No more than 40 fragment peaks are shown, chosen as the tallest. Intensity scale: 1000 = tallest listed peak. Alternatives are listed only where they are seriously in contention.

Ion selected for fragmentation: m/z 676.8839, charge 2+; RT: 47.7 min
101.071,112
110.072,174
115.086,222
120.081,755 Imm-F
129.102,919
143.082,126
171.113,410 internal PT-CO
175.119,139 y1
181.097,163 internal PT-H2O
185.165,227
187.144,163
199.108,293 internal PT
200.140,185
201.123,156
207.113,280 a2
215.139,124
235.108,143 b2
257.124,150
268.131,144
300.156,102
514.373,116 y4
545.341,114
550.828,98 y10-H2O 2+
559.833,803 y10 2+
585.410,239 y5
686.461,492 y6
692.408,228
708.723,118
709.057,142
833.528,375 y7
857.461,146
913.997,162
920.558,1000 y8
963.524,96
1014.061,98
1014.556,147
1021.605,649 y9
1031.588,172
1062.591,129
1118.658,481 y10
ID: FSPTSFTALLLR
P(correct): 0.99
Other possibilities: nothing close
Modified residues: none
Monoisotopic mass: 1351.7500 Da
Mass error: +2.4 ppm
Intensity explained: 60%
Backbone bonds with an ion: 8 of 11
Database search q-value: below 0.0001
Source protein: SLA1 homology domain-containing protein (Amuc_0137, B2ULT7)
Location: 261-272
Observed mass: 1351.753 Da
Order not fixed by the main ion series: F1-S2

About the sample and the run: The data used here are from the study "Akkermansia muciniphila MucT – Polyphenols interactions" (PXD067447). The sample is from Akkermansia muciniphila ATCC BAA-835. Recorded for this sample: strain: MucT (ATCC BAA-835); material: cells; medium: basal medium; treatment: vehicle control; time: 21 h. Digestion was done with trypsin. Setup: Orbitrap Exploris 480, HCD.